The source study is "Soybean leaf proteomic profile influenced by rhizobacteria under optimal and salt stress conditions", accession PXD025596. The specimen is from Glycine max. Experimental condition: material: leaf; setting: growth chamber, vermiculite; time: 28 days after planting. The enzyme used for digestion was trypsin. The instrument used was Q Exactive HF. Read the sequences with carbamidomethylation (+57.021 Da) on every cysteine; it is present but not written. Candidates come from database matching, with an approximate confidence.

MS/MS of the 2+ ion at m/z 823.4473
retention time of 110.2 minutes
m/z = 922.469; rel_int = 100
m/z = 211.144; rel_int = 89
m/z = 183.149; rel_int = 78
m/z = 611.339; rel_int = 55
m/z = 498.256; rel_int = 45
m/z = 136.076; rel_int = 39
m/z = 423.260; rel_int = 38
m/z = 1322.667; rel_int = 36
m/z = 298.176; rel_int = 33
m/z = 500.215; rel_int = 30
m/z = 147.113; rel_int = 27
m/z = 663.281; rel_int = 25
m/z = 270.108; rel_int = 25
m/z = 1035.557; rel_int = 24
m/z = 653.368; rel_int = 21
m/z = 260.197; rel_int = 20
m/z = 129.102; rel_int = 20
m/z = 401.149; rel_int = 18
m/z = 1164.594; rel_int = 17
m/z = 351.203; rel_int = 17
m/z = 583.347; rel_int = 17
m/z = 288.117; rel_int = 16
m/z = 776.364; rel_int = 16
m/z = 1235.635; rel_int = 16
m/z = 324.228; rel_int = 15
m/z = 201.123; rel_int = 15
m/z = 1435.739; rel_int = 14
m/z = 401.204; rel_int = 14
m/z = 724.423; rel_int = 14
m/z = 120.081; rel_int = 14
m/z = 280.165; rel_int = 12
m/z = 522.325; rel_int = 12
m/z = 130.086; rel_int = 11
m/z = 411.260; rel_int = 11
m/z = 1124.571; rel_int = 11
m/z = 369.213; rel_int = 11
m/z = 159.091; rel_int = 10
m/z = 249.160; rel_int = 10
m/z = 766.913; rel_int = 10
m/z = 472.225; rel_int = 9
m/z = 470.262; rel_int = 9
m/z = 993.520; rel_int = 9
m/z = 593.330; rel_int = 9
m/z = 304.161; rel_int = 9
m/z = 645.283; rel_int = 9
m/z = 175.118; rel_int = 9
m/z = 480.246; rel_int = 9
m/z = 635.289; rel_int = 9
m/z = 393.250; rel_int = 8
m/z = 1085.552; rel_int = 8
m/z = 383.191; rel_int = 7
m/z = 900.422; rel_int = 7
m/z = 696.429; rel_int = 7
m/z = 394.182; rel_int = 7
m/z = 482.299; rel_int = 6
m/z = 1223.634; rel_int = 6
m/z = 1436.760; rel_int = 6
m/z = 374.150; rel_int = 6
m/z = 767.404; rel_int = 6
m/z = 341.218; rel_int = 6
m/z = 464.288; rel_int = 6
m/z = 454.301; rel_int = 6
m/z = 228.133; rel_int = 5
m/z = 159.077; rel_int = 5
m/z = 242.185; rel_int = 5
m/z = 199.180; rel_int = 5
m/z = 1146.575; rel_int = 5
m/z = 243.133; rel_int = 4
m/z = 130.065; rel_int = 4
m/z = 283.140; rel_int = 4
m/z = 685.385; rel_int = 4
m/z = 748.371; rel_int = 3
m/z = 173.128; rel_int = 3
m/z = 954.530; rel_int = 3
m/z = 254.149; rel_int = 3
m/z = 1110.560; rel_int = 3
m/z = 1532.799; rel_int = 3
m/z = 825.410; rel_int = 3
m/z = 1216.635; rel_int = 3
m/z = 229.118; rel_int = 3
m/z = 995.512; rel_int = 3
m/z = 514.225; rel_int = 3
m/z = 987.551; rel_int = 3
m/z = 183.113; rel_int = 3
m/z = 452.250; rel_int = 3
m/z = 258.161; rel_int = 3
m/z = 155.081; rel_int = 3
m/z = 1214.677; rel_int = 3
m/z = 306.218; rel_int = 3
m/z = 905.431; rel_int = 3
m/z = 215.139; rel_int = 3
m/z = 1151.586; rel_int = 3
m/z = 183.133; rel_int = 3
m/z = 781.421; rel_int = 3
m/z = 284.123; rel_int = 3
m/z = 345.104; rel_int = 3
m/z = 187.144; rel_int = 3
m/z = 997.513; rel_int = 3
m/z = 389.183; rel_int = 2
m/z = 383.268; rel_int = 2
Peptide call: IPLSAELPGDMVYIK
Confidence: confident
Modified residues: none
Bonds covered: 13 of 14
Observed mass: 1644.880 Da
Order taken from the database: G9-D10
Peak identities: 129.102 [y1-H2O]; 130.086 [y1-NH3]; 136.076 [Imm-Y]; 147.113 [y1]; 155.081 [int PG]; 159.077 [int SA]; 173.128 [int LS-CO]; 183.113 [int LS-H2O]; 183.149 [a2]; 201.123 [int LS]; 211.144 [b2]; 215.139 [int EL-CO]; 242.185 [y2-H2O]; 243.133 [int EL]; 260.197 [y2]; 270.108 [int PGD]; 280.165 [int PLS-H2O]; 288.117 [int SAE]; 298.176 [int PLS]; 306.218 [b3-H2O]; 324.228 [b3]; 369.213 [int PLSA]; 383.191 [int LPGD]; 383.268 [a4]; 393.250 [b4-H2O]; 394.182 [int MVY]; 401.149 [int PGDM]; 401.204 [int LSAE]; 411.260 [b4]; 423.260 [y3]; 454.301 [a5]; 464.288 [b5-H2O]; 482.299 [b5]; 498.256 [int PLSAE]; 500.215 [int PGDMV]; 522.325 [y4]; 583.347 [a6]; 593.330 [b6-H2O]; 611.339 [b6]; 653.368 [y5]; 663.281 [int PGDMVY]; 696.429 [a7]; 724.423 [b7]; 766.913 [y14^2]; 825.410 [y7]; 922.469 [y8]; 993.520 [b10]; 1035.557 [y9]; 1124.571 [b11]; 1146.575 [y10-H2O]; 1164.594 [y10]; 1223.634 [b12]; 1235.635 [y11]; 1322.667 [y12]; 1435.739 [y13]; 1532.799 [y14]